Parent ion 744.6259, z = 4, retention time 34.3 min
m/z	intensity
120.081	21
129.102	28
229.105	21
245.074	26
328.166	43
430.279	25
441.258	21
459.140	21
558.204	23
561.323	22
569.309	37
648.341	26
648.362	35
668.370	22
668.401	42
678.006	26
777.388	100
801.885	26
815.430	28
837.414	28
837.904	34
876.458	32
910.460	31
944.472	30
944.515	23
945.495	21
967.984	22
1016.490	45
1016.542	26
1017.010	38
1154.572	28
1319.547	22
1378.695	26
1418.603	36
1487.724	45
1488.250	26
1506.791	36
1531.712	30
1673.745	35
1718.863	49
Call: MPVLQVFEPDTPDKPKNYVESMAIAR
Conf.: confident
Precursor error: -6.3 ppm | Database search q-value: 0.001 | Neutral mass: 2974.474 Da | Residues the ladder does not order: M1-P2, P12-D13, P15-Y18, A23-R26
Annotated peaks:
120.081  imm F
229.105  b2
328.166  b3
430.279  y4
441.258  b4
561.323  y5
569.309  b5
648.341  y6
668.370  b6
678.006  y18(3+)
777.388  y7
815.430  b7
876.458  y8
910.460  y16(2+)
944.472  b8
967.984  y17(2+)
1016.490  y18(2+)
1154.572  y20(2+)
1378.695  y12
1488.250  p(2+)
1506.791  y13
1718.863  y15

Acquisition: This one is from Opisthorchis viverrini. Conditions of this sample: material: 120k extracellular vesicles from adult worm excretory/secretory products; medium: RPMI 1640 with 1% glucose; extract: surface peptides (trypsin shaving). Digest: trypsin. Instrument used: TripleTOF 6600.